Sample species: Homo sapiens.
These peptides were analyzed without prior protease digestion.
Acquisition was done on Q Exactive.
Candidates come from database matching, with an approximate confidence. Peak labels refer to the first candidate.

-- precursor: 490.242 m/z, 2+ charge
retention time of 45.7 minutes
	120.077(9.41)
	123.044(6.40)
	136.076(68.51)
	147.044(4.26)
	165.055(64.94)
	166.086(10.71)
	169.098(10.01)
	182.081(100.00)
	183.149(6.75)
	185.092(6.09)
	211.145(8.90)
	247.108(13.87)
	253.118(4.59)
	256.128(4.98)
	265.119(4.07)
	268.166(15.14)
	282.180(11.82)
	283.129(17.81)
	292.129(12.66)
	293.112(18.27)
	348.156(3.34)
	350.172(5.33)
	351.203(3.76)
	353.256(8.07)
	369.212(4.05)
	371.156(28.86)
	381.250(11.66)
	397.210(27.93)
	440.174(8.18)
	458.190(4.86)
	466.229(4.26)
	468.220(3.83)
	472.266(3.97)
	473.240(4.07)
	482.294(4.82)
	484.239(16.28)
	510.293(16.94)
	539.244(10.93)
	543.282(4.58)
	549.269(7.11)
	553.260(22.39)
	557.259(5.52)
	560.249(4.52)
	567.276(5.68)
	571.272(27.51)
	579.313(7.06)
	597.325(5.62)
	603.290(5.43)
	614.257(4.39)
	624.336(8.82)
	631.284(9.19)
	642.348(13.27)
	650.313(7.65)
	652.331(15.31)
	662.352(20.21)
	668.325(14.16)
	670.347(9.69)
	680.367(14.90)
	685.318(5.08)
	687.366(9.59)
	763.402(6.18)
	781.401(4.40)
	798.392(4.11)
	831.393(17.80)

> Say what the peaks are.
182.081 y1 | 211.145 b2 | 369.212 b4 | 484.239 b5 | 571.272 b6 | 670.347 b7 | 798.392 b8 | 292.129 y2-H2O | 293.112 y2-NH3 | 351.203 b4-H2O | 466.229 b5-H2O | 553.260 b6-H2O | 652.331 b7-H2O | 183.149 a2 | 642.348 a7 | 256.128 internal PSA | 371.156 internal PSAD | 458.190 internal PSADS | 557.259 internal PSADSV | 136.076 immonium Y

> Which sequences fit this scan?
LPSADSVQY [0.98]

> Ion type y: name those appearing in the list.
y1.